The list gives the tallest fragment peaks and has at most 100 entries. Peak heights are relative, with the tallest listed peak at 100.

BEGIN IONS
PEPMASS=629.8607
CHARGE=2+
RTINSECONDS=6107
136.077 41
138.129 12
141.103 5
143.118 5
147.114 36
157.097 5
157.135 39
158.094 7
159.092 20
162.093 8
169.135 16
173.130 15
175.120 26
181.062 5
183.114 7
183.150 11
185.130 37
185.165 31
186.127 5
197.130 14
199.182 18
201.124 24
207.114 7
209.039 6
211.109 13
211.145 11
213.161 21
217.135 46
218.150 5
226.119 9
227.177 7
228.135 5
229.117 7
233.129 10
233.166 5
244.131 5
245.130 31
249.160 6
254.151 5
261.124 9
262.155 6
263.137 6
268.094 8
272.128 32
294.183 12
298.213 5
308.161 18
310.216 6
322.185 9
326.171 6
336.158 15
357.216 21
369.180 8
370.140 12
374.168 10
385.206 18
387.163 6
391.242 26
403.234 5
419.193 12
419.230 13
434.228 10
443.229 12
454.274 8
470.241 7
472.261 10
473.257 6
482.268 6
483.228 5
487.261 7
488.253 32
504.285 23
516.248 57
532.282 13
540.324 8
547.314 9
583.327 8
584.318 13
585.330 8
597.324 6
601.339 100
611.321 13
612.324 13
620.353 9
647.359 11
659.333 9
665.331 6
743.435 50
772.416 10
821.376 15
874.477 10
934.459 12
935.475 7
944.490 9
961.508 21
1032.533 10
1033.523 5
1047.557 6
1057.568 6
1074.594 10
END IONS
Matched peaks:
- 147.114: y1
- 218.150: y2
- 434.228: y4
- 547.314: y5
- 743.435: y7
- 874.477: y8
- 961.508: y9
- 1074.594: y10
- 185.130: b2
- 298.213: b3
- 201.124: y2-17
- 944.490: y9-17
- 1057.568: y10-17
- 157.135: a2
Peptide call: ALLSMPVLSEAK [confident]
PTMs: none; Elemental formula: C56H99N13O17S; Theoretical neutral mass: 1257.7003 Da; Backbone bonds with an ion: 8 of 11; Stretches of unproven order: A1-L2, P6-V7, S9-E10

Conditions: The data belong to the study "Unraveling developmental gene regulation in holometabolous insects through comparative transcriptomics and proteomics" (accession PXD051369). Organism of origin: Bombyx mori. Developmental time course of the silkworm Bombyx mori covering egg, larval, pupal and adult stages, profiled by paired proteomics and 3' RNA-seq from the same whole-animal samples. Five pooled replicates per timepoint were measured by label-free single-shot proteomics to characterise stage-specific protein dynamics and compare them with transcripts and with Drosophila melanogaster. Recorded for this sample: material: whole animal; time: egg, freshly laid (white); stage: egg. enzyme=trypsin. Recorded with HCD fragmentation (instrument: Orbitrap Exploris 480).